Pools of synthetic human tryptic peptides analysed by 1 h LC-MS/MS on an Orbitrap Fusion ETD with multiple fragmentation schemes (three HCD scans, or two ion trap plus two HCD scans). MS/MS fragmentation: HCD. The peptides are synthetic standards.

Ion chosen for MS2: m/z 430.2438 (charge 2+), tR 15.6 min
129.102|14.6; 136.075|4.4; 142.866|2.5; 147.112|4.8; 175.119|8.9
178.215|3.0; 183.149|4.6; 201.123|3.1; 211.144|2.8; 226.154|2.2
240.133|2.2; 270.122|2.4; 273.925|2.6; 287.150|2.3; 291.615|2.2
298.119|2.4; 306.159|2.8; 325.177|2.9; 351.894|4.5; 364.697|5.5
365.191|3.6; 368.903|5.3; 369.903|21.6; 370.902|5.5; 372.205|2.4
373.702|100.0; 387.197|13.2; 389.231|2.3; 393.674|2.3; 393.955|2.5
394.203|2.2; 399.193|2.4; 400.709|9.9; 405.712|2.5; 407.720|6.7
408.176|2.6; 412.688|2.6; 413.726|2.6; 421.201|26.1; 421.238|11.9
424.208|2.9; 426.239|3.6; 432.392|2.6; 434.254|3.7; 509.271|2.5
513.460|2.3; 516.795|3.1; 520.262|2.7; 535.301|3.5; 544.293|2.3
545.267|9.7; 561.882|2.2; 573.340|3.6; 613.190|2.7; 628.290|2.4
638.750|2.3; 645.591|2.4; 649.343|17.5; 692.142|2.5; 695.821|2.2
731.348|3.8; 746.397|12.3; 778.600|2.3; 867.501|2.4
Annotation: y6²⁺ = 373.702, y5 = 649.343, y6 = 746.397, parent-H2O²⁺ = 421.238, y1 = 175.119, y6-H2O²⁺ = 364.697, a2 = 183.149, y3 = 434.254, y6-NH3²⁺ = 365.191, b4 = 426.239, y4 = 535.301, y5²⁺ = 325.177, b2 = 211.144, y2 = 306.159
Top hit: LPNTKMR
Estimated confidence: 0.99
Modified residues: none | Elemental formula: C36H66N12O10S | Explained intensity: 45% | Backbone bonds with an ion: 6 of 6 | Measured neutral mass: 858.473 Da